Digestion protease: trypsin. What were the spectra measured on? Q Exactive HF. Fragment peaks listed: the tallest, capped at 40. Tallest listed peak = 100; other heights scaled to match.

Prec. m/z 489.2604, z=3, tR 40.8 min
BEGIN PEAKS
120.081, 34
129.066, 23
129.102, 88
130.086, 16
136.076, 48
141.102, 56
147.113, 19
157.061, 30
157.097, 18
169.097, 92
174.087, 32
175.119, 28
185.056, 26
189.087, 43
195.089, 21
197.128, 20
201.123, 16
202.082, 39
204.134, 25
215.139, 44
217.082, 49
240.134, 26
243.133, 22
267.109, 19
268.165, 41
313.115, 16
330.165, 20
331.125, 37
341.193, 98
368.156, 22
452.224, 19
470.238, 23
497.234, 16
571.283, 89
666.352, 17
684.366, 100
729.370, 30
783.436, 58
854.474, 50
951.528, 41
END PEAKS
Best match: NSEIAPAVLTEHGK
Estimated probability: 99%
Theoretical neutral mass: 1464.7573 Da | Precursor mass error: +1.4 ppm | Intensity explained: 85% | Cleavages seen: 11 of 13
Assigned peaks:
BEGIN PEAKS
120.081, 34 = unassigned
129.066, 23 = unassigned
129.102, 88 = y1-H2O
130.086, 16 = y1-NH3
136.076, 48 = unassigned
141.102, 56 = internal AP-CO
147.113, 19 = y1
157.061, 30 = unassigned
157.097, 18 = unassigned
169.097, 92 = internal AP
174.087, 32 = a2
175.119, 28 = unassigned
185.056, 26 = b2-NH3
189.087, 43 = internal SE-CO
195.089, 21 = internal HG
197.128, 20 = internal LT-H2O
201.123, 16 = unassigned
202.082, 39 = b2
204.134, 25 = y2
215.139, 44 = internal LT
217.082, 49 = internal SE
240.134, 26 = internal APA
243.133, 22 = internal EI
267.109, 19 = internal EH
268.165, 41 = internal PAV
313.115, 16 = b3-H2O
330.165, 20 = internal SEI
331.125, 37 = b3
341.193, 98 = y3
368.156, 22 = internal TEH
452.224, 19 = y4-H2O
470.238, 23 = y4
497.234, 16 = b5-H2O
571.283, 89 = y5
666.352, 17 = y6-H2O
684.366, 100 = y6
729.370, 30 = unassigned
783.436, 58 = y7
854.474, 50 = y8
951.528, 41 = y9
END PEAKS